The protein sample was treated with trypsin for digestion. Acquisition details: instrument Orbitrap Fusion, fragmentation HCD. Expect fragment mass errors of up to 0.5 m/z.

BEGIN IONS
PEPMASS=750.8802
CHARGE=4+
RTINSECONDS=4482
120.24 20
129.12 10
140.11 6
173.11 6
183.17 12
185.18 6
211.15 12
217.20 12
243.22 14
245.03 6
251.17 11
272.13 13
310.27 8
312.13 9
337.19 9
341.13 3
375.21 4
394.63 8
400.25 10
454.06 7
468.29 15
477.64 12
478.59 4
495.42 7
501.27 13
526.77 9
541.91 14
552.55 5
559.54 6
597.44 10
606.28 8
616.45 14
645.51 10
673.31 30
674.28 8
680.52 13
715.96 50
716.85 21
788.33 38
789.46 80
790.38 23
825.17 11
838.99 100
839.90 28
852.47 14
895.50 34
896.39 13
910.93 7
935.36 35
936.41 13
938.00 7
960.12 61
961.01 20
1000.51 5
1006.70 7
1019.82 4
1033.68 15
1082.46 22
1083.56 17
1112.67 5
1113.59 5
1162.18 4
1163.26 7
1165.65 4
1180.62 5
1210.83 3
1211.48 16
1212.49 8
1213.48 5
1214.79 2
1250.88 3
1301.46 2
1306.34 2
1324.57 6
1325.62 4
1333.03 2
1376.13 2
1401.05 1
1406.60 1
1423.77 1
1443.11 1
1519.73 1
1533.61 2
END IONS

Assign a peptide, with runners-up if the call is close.
RDPQELLHNQQAFVIEFFDGDTPRK
Conf.: confident

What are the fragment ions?
400.25 y3, 501.27 y4, 251.17 y4++, 673.31 y6, 337.19 y6++, 788.33 y7, 394.63 y7++, 935.36 y8, 468.29 y8++, 1082.46 y9, 1211.48 y10, 606.28 y10++, 1324.57 y11, 1423.77 y12, 1006.70 y17++, 272.13 b2, 185.18 b3++, 852.47 b7, 495.42 b8++, 680.52 b11++, 715.96 b12++, 477.64 b12+++, 789.46 b13++, 526.77 b13+++, 838.99 b14++, 895.50 b15++, 960.12 b16++, 1033.68 b17++, 341.13 a3, 129.12 a1 or y1-H2O, 541.91 y9++ or y14-H2O+++, 597.44 b15+++ or y10-H2O++, 616.45 b10++ or y5, 674.28 y6 M+1, 936.41 y8 M+1, 1083.56 y9 M+1, 1212.49 y10 M+1, 1325.62 y11 M+1

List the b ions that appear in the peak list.
b2, b3, b7, b8, b11, b12, b13, b14, b15, b16 and b17.

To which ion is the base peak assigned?
The ion at m/z 838.99 is b14++, corresponding to the first 14 residues (RDPQELLHNQQAFV), charge 2+.

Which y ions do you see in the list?
y3, y4, y6, y7, y8, y9, y10, y11, y12 and y17.